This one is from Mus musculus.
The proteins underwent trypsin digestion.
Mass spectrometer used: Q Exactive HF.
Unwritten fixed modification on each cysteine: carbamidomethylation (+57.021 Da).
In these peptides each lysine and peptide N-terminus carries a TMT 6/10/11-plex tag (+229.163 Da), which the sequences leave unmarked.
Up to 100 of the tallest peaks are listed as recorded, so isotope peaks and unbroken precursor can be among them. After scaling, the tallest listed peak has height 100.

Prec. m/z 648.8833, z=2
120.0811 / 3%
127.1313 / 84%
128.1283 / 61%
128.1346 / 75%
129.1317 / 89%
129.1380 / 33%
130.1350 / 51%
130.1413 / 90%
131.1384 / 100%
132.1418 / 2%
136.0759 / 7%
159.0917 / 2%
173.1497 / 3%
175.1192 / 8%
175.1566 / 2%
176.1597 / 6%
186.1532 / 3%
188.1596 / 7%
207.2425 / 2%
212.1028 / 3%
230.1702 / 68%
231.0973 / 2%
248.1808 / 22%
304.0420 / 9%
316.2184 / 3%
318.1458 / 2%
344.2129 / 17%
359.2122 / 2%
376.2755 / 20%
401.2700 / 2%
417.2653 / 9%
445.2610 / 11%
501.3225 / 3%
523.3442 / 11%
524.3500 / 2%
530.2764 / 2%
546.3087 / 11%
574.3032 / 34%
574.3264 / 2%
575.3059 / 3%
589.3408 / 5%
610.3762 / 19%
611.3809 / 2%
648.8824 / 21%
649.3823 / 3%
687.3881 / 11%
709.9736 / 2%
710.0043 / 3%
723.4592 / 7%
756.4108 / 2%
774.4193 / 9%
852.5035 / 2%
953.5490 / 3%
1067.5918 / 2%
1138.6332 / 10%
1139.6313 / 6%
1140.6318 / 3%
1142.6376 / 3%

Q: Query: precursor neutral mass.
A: It is 1295.752 Da, since (m/z − 1.00728) × 2 gives that value.

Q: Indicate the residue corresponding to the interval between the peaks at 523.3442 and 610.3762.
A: Here the gap is 87.0320, a match for serine (S) with its residue mass of 87.0320.

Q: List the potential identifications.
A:
  NTEISFK | 99%

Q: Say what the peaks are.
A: 120.0811: immonium F; 127.1313: reporter ion; 128.1283: reporter ion; 128.1346: reporter ion; 129.1317: reporter ion; 129.1380: reporter ion; 130.1350: reporter ion; 130.1413: reporter ion; 131.1384: reporter ion; 132.1418: reporter ion+i; 230.1702: whole tag; 231.0973: internal TE; 316.2184: a1; 344.2129: b1; 376.2755: y1; 417.2653: a2; 445.2610: b2; 523.3442: y2; 524.3500: y2+i; 546.3087: a3; 574.3032: b3; 575.3059: b3+i; 610.3762: y3; 611.3809: y3+i; 648.8824: p²⁺; 649.3823: p²⁺+i; 687.3881: b4; 723.4592: y4; 756.4108: b5-H2O; 774.4193: b5; 852.5035: y5; 953.5490: y6

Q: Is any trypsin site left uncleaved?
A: No site was missed.